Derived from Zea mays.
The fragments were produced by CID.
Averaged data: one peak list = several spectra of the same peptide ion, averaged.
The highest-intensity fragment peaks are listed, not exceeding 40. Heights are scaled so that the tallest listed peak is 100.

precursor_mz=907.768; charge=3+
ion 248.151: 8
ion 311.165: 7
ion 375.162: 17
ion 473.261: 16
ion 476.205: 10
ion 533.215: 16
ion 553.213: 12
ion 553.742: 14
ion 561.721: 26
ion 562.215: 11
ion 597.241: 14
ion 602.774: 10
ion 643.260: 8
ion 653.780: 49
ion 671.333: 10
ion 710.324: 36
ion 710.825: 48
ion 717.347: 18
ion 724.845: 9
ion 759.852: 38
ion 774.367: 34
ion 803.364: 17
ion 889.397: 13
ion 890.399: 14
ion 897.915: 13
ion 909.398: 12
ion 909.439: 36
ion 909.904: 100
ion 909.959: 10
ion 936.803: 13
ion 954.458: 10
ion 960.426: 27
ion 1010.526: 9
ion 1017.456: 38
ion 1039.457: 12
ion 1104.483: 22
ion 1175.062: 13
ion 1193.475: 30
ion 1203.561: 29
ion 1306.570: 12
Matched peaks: 248.151: y2 +TK | 473.261: y4 +PQ | 717.347: y6 +PM[Oxidation] | 774.367: y7 +G | 889.397: y8 +D | 960.426: y9 +A | 1017.456: y10 +G | 1104.483: y11 +S | 1203.561: y12 +V | 375.162: b3 +NM[Oxidation]I | 476.205: b4 +T | 533.215: b5 +G | 803.364: b8 +AAQ | 1193.475: b12 | 1306.570: b13 +I | 311.165: b3-CH4SO | 890.399: y8 M+1
Peptide call: NM[Oxidation]ITGAAQM[Oxidation]DGAILVVSGADGPM[Oxidation]PQTK (prob. 99%)
Molecular formula: C112H189N31O41S3; Calculated mass: 2720.2819 Da; Explained intensity: 39%